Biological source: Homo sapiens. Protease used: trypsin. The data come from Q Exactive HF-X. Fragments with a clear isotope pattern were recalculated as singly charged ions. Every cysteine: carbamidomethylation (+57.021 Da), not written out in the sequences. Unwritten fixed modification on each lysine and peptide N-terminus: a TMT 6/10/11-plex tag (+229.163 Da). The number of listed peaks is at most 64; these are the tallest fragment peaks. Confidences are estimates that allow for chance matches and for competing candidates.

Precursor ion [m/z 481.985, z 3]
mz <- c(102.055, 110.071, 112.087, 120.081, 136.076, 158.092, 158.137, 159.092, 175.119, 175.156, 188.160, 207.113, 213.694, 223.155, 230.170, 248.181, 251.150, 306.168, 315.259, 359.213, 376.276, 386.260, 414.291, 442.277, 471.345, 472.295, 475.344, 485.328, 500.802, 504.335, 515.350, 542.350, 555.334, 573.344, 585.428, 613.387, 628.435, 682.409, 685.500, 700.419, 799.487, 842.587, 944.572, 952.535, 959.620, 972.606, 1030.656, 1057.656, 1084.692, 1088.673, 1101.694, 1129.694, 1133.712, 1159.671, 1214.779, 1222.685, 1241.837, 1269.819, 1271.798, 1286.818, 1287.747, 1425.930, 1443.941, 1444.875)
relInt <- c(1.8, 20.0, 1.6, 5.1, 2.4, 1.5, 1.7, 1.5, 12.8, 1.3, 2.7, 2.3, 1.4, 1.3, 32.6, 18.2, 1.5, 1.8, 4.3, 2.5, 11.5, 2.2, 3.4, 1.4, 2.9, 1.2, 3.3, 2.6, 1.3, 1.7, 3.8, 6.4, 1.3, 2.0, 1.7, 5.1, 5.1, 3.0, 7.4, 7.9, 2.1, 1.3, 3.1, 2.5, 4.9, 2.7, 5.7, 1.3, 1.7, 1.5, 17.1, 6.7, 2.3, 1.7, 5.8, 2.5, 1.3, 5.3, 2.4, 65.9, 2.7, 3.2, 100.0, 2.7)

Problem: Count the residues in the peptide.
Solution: The peptide has 10 residues.

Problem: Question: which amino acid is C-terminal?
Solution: The residue is arginine (R).

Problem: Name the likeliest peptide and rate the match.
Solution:
1) LAAGASVLKR (99%)

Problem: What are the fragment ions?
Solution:
m/z 175.12: y1
m/z 959.62: y7
m/z 1030.66: y8
m/z 1101.69: y9
m/z 414.29: b2
m/z 485.33: b3
m/z 542.35: b4
m/z 613.39: b5
m/z 700.42: b6
m/z 799.49: b7
m/z 1269.82: b9
m/z 158.09: y1-NH3
m/z 515.35: y2-NH3
m/z 628.44: y3-NH3
m/z 682.41: b6-H2O
m/z 315.26: a1
m/z 1241.84: a9
m/z 1443.94: prec
m/z 112.09: imm. R-NH3
m/z 230.17: tag ion

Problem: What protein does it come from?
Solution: Bargin (BARGIN, Q6ZT62), residues 321 to 330 (not unique: other genes encoding it, 1).

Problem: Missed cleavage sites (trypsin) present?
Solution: The sequence shows 1: after K9.

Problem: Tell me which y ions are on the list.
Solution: y1, y7, y8 and y9.